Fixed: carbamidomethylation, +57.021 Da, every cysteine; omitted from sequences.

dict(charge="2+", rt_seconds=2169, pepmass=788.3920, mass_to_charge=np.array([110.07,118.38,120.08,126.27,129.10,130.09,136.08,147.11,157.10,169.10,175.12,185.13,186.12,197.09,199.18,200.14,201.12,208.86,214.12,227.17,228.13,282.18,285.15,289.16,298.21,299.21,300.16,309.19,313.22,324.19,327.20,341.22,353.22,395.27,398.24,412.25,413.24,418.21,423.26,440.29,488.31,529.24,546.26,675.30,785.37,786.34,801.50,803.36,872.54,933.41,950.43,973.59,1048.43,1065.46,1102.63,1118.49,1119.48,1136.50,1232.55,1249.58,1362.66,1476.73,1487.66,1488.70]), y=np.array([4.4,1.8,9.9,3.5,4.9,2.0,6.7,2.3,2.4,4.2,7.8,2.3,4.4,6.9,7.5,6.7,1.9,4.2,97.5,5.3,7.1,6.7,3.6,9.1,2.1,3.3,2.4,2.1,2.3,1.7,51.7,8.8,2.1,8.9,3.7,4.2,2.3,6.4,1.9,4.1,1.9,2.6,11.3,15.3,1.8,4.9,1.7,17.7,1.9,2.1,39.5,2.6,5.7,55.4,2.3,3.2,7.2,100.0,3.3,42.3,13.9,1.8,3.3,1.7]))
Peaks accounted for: 175.12 is y1 +R | 289.16 is y2 +N | 418.21 is y3 +E | 546.26 is y4 +Q | 675.30 is y5 +E | 803.36 is y6 +Q | 950.43 is y7 +F | 1065.46 is y8 +D | 1136.50 is y9 +A | 1249.58 is y10 +L | 1362.66 is y11 +L | 214.12 is b2 +VN | 327.20 is b3 +L | 440.29 is b4 +L | 529.24 is y4-17 | 786.34 is y6-17 | 933.41 is y7-17 | 1048.43 is y8-17 | 1118.49 is y9-18 | 1232.55 is y10-17 | 197.09 is b2-17 | 309.19 is b3-18 | 423.26 is b4-17 | 186.12 is a2 | 299.21 is a3 | 185.13 is int. LA | 199.18 is int. LL-28 | 200.14 is int. NL-28 | 227.17 is int. LL | 228.13 is int. NL | 298.21 is int. LLA | 300.16 is int. LAD | 341.22 is int. NLL | 412.25 is int. NLLA | 413.24 is int. LLAD | 120.08 is immonium F
Match: VNLLADFQEQENR (strong); alternatively VNILADFQEQENR (very weak)
The I/L forms fit the peaks equally well.
Modifications: none
Error: +0.4 ppm
Matched intensity: 86%
Bonds covered: 11 of 12
Measured neutral mass: 1574.769 Da

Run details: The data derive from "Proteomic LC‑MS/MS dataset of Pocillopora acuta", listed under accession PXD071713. The sample derives from Pocillopora acuta. Sample conditions: material: whole larvae (pool of 10); time: stage 4 settler. The protease here was trypsin. The instrument was Q Exactive HF, and the fragmentation method was HCD.